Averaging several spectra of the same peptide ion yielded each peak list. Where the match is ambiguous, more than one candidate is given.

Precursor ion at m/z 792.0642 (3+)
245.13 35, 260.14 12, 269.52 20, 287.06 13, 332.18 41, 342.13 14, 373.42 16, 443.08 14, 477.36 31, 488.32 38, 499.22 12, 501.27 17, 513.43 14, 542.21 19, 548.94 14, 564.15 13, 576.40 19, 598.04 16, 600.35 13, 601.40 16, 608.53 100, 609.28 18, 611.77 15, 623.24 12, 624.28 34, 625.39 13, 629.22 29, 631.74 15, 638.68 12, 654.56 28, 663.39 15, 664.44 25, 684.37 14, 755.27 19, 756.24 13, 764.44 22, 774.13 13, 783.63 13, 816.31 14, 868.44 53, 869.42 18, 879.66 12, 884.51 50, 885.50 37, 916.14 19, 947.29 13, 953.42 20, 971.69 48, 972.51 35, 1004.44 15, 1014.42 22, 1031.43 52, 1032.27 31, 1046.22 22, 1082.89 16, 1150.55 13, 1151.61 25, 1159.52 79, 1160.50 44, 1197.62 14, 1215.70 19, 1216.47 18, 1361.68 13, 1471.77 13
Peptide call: GNDMISHLYQPM[Oxidation]SPSVLN[Deamidated]LIK (very high, 99%)
Mods: oxidation on M12 and deamidation on N18
Formula: C104H168N26O33S2
Backbone bonds with an ion: 12 of 20
From protein: Phosphoenolpyruvate-protein phosphotransferase (ptsI, P08839)
Position in protein: 466-486
Protein's organism: Escherichia coli
Residues the ladder does not order: G1-D3, M4-H7, P14-V16, I20-K21
Matched peaks:
| m/z | ion |
|---|---|
| 260.14 | y2 +IK |
| 373.42 | y3 +L |
| 488.32 | y4 +N[Deamidated] |
| 245.13 | y4++ |
| 601.40 | y5 +L |
| 884.51 | y8 +PSV |
| 443.08 | y8++ |
| 971.69 | y9 +S |
| 1215.70 | y11 +PM[Oxidation] |
| 608.53 | y11++ |
| 287.06 | b3 +GND |
| 755.27 | b7 |
| 868.44 | b8 +L |
| 1031.43 | b9 +Y |
| 1159.52 | b10 +Q |
| 629.22 | b11++ +P |
| 1197.62 | y11-H2O |
| 663.39 | y12-H2O++ |
| 1014.42 | b9-NH3 |
| 869.42 | b8 iso1 |
| 972.51 | y9 iso1 |
| 1032.27 | b9 iso1 |
| 1160.50 | b10 iso1 |

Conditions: The sample under study is from Escherichia coli. The experiment used HCD for fragmentation. Low-resolution MS/MS; allow 0.5 m/z on fragment masses.